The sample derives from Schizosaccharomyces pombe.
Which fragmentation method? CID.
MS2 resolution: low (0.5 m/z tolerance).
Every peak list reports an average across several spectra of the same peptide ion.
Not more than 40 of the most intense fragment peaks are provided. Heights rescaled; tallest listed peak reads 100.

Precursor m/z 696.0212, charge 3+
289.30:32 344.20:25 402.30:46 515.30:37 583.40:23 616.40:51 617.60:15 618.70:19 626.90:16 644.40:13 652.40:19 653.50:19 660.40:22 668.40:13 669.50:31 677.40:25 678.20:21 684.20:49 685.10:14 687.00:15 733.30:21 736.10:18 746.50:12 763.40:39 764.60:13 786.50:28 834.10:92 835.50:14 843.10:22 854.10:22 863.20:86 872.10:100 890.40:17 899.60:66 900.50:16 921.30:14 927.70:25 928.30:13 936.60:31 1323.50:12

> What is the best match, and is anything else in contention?
- TLEPEYTSPASFFTILNR - 0.99

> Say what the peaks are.
y2	289.30
y3	402.30
y4	515.30
y5	616.40
y6	763.40
y10(2+)	583.40
y11(2+)	626.90
y12(2+)	677.40
y15(2+)	872.10
y16(2+)	936.60
b3	344.20
b6	733.30
b8	921.30
b12	1323.50
b13(2+)	736.10
b14(2+)	786.50
b15(2+)	843.10
b16(2+)	899.60
y6-NH3	746.50
y12-H2O(2+)	668.40
y16-H2O(2+)	927.70
b15-H2O(2+)	834.10
b16-H2O(2+)	890.40
y5 13C	617.60
y6 13C	764.60

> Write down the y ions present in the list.
y2, y3, y4, y5, y6, y10, y11, y12, y15 and y16.